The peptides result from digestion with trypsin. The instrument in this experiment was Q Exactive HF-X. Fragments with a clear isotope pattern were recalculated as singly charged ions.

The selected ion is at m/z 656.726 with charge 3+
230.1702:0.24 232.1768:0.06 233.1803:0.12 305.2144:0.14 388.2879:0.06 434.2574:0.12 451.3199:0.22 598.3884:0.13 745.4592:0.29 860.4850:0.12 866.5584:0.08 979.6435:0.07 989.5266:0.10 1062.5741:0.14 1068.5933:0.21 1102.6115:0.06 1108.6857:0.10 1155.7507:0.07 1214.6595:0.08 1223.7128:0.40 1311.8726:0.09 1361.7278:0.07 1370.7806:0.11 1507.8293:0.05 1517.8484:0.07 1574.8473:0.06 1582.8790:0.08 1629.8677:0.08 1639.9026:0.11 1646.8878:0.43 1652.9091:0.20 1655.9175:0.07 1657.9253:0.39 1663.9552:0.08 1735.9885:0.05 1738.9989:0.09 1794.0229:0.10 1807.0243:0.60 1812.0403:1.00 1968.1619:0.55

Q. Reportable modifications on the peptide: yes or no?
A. Yes, namely a TMTpro tag on the N-terminus, a TMTpro tag on K2 and a TMTpro tag on K8.

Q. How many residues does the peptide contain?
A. A total of 8 residues.

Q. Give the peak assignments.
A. {"451.32": "y1", "598.39": "y2", "745.46": "y3", "860.49": "y4", "989.53": "y5", "1102.61": "y6", "434.26": "b1", "866.56": "b2", "979.64": "b3", "1108.69": "b4", "1223.71": "b5", "1370.78": "b6", "1517.85": "b7", "1968.16": "prec", "305.21": "tag ion"}

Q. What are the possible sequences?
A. (tmtpro)-EK(tmtpro)LEDFFK(tmtpro)
Probability: 0.99

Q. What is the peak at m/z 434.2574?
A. The identity of the m/z 434.2574 peak is b1: the first residue (E), charge 1+.

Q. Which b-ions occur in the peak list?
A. b1, b2, b3, b4, b5, b6 and b7.